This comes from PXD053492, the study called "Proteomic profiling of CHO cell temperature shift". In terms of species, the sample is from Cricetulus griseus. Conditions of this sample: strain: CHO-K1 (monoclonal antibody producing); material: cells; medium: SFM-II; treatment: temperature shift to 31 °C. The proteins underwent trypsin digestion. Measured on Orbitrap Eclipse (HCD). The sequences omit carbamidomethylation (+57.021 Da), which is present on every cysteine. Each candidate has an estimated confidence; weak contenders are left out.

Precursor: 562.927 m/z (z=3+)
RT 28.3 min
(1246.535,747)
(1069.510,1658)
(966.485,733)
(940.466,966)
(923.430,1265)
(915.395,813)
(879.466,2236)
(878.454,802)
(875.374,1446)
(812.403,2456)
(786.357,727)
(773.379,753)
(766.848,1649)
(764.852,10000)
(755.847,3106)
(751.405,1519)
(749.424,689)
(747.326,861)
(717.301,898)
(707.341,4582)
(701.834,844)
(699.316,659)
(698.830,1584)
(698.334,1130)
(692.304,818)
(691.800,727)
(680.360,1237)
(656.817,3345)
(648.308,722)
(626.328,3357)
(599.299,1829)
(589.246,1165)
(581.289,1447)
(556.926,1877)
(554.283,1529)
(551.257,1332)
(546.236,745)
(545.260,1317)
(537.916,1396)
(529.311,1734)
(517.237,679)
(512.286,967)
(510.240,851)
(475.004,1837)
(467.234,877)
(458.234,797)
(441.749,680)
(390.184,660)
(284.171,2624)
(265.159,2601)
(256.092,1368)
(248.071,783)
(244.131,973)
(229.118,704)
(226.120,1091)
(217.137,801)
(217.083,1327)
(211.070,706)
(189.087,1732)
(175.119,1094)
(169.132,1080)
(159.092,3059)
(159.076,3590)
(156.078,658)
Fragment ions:
- 159.08: b2+
- 159.09: imm. W
- 189.09: int TD-CO
- 217.08: int TD
- 229.12: int EV
- 244.13: int DK
- 256.09: b3-H2O+
- 284.17: y2+
- 510.24: y12+++
- 512.29: y4+
- 556.93: parent-H2O+++
- 599.30: y9++
- 626.33: y5+
- 648.31: y10-NH3++
- 656.82: y10++
- 698.33: y11-H2O++
- 698.83: y11-NH3++
- 707.34: y11++
- 747.33: b7+
- 755.85: y12-H2O++
- 764.85: y12++
- 812.40: y6+
- 875.37: b8+
- 923.43: y7-NH3+
- 940.47: y7+
- 1069.51: y8+
Top candidate: GTDTDKEQWNEVHK
Reliability: 0.99
Theoretical neutral mass: 1685.7645 Da
Matched intensity: 58%
Cleavages seen: 10 of 13
Neutral mass: 1685.759 Da
Peptide ends: one end was not made by the enzyme
Order not fixed by the main ion series: G1-T2, E11-V12, H13-K14